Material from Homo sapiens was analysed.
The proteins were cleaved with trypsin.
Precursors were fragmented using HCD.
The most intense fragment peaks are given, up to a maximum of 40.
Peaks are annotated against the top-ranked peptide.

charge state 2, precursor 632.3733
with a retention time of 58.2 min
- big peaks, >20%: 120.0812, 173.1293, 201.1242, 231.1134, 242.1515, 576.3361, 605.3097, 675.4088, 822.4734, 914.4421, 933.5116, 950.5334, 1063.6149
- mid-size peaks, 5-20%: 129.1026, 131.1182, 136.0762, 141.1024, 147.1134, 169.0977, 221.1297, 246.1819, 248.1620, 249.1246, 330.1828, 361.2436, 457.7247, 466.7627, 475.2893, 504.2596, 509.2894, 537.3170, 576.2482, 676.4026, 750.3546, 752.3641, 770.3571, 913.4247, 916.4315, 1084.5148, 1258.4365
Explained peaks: imm(F) = 120.0812 | y1-H2O = 129.1026 | y1 = 147.1134 | a2 = 173.1293 | b2 = 201.1242 | int(LQ) = 242.1515 | y2 = 248.1620 | y3 = 361.2436 | y8-H2O 2+ = 466.7627 | y4 = 475.2893 | y5 = 576.3361 | y6 = 675.4088 | y7 = 822.4734 | y8-NH3 = 933.5116 | y8 = 950.5334 | y9 = 1063.6149
Top candidate: TVLQFVTNLTK
Chance of being right: 0.99
Mods: none
Molecular formula: C58H98N14O17
Theoretical neutral mass: 1262.7234 Da
Mass error: +6.8 ppm
Share of listed intensity explained: 66%
Bond coverage: 9 of 10
Protein: Vitrin (VIT, Q6UXI7)
Residues: 513-523
Order taken from the database: T1-V2